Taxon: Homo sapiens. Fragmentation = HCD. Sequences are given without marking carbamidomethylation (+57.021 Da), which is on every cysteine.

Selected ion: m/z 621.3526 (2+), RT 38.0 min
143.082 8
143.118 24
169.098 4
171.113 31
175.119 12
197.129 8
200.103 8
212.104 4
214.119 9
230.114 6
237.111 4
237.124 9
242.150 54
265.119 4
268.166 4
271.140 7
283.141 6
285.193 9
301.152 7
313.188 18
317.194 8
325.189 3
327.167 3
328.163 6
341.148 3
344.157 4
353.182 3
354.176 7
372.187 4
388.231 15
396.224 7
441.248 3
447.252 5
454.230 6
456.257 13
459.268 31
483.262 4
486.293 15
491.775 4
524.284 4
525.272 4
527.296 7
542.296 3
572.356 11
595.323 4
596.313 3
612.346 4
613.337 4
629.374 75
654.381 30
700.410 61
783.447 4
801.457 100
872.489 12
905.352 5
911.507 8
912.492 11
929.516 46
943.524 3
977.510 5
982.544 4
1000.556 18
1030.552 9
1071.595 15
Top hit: GIAAQTAGIAAAAR
Confidence: 0.99
Precursor mass error: +1.5 ppm
Explained intensity: 80%
Stretches of unproven order: G1-I2
Labelled peaks: int AA at 143.082, a2 at 143.118, b2 at 171.113, y1 at 175.119, int AQ at 200.103, int QT-H2O at 212.104, int AAA at 214.119, int QT at 230.114, b3 at 242.150, int AAQ at 271.140, int AQT-H2O at 283.141, a4 at 285.193, int AQT at 301.152, b4 at 313.188, y3 at 317.194, int AAQT at 372.187, y4 at 388.231, b5 at 441.248, y10-H2O²⁺ at 456.257, y5 at 459.268, y11-H2O²⁺ at 491.775, b6-H2O at 524.284, b6-NH3 at 525.272, y12-H2O²⁺ at 527.296, b6 at 542.296, y6 at 572.356, b7-H2O at 595.323, precursor-H2O²⁺ at 612.346, b7 at 613.337, y7 at 629.374, y8 at 700.410, b9 at 783.447, y9 at 801.457, y10-H2O at 911.507, y10-NH3 at 912.492, y10 at 929.516, y11-H2O at 982.544, y11 at 1000.556, y12 at 1071.595